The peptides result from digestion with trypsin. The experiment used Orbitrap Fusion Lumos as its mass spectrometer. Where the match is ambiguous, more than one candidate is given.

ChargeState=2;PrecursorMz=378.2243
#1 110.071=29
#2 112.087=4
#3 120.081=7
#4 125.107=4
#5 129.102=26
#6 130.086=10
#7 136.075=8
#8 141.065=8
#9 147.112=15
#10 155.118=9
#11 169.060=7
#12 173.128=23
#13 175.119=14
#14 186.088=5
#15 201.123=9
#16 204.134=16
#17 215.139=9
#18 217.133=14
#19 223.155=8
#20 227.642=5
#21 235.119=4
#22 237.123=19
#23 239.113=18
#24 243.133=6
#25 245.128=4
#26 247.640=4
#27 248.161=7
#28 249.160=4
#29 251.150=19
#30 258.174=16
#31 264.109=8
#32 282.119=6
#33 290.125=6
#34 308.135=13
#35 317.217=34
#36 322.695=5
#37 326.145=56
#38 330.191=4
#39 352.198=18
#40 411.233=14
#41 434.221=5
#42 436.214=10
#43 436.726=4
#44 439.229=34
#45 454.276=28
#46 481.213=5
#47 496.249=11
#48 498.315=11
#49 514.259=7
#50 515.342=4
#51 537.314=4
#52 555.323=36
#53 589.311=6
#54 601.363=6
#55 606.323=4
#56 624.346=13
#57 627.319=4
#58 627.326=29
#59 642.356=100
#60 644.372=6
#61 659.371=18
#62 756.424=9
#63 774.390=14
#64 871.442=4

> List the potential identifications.
LSTHLGK [98%]

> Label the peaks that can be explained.
147.11 is y(1), 204.13 is y(2), 317.22 is y(3), 454.28 is y(4), 227.64 is y(4)(2+), 555.32 is y(5), 642.36 is y(6), 201.12 is b(2), 439.23 is b(4), 129.10 is y(1)-18, 130.09 is y(1)-17, 537.31 is y(5)-18, 624.35 is y(6)-18, 173.13 is a(2), 411.23 is a(4), 223.16 is internal-HL-28, 239.11 is internal-TH, 251.15 is internal-HL, 308.14 is internal-STH-18, 326.15 is internal-STH, 352.20 is internal-THL, 110.07 is Imm-H

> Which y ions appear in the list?
y1, y2, y3, y4, y5 and y6.

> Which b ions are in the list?
b2 and b4.

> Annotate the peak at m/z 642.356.
m/z 642.356 corresponds to y(6), i.e. the last 6 residues (STHLGK), charge 1+.

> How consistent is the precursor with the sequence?
The theoretical value, m/z 378.2241, yields a relative error of +0.4 ppm.